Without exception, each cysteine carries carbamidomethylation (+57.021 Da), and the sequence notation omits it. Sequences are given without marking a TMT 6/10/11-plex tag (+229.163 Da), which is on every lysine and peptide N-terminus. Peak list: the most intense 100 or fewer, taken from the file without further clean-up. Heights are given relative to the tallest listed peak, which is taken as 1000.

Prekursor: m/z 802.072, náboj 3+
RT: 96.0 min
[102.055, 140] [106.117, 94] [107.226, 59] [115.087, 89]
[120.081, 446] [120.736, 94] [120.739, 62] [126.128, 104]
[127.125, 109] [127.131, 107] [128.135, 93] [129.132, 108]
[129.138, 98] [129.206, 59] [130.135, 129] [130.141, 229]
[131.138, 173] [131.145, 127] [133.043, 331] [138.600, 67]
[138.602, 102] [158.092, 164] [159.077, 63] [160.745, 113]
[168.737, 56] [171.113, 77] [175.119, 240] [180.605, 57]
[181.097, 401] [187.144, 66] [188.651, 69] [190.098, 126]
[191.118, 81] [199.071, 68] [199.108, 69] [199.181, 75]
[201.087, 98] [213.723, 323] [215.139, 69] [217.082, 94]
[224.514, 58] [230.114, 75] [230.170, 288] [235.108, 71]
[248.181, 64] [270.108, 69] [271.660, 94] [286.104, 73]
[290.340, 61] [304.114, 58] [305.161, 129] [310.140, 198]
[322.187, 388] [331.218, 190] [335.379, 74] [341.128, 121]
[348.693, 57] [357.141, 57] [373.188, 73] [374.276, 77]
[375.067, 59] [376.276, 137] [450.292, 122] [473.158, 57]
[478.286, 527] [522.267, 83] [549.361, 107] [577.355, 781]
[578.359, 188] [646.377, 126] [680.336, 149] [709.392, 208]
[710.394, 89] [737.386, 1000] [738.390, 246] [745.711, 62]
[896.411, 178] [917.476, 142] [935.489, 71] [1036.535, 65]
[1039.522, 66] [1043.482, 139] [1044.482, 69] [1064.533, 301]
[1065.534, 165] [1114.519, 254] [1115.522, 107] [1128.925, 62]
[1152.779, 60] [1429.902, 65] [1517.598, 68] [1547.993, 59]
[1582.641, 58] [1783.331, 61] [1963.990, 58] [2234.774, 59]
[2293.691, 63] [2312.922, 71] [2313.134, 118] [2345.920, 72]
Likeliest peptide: TFVCPTEIIAFSESAAEFR
Conf.: secure, 99%
Alternative assignments: -
PTMs: only the fixed ones; Formula: C106[13C]4H167N24[15N]O33S; Calculated mass: 2403.1983 Da; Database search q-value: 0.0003; Peptide ends: one end was not made by the enzyme
Peaks accounted for:
737.386 → b(4)
577.355 → b(3)
478.286 → b(2)
120.081 → imm F
181.097 → int PT-H2O
322.187 → y(2)
133.043 → imm C(cam)
1064.533 → b(7)
230.170 → whole tag
1114.519 → y(10)
738.390 → b(4)+i
175.119 → y(1)
130.141 → reporter ion
709.392 → a(4)
331.218 → b(1)
578.359 → b(3)+i
896.411 → y(8)
131.138 → reporter ion
1065.534 → b(7)+i
158.092 → y(1)-NH3
680.336 → y(6)
917.476 → b(6)-H2O
102.055 → imm E
1043.482 → y(9)
305.161 → y(2)-NH3
130.135 → reporter ion
131.145 → reporter ion
450.292 → a(2)
127.125 → reporter ion
129.132 → reporter ion
1115.522 → y(10)+i
127.131 → reporter ion
549.361 → a(3)
126.128 → reporter ion
129.138 → reporter ion
201.087 → int AE
217.082 → int SE
128.135 → reporter ion
710.394 → a(4)+i
522.267 → y(4)
171.113 → int PT-CO
230.114 → int SAA
286.104 → int SES-H2O
935.489 → b(6)
235.108 → int FS
1044.482 → y(9)+i
199.108 → int PT
199.071 → int SE-H2O
1036.535 → a(7)
159.077 → int SA
304.114 → int SES

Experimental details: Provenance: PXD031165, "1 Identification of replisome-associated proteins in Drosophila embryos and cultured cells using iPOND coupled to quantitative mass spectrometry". Sample origin: Drosophila melanogaster. Sample details: material: whole embryos; time: 3-5 h after egg laying (post-MZT); extract: iPOND streptavidin pull-down of EdU-labelled nascent chromatin; multiplexed conditions: EdU pulse and thymidine chase replicates. Digest: trypsin. Fragment ions were generated by HCD.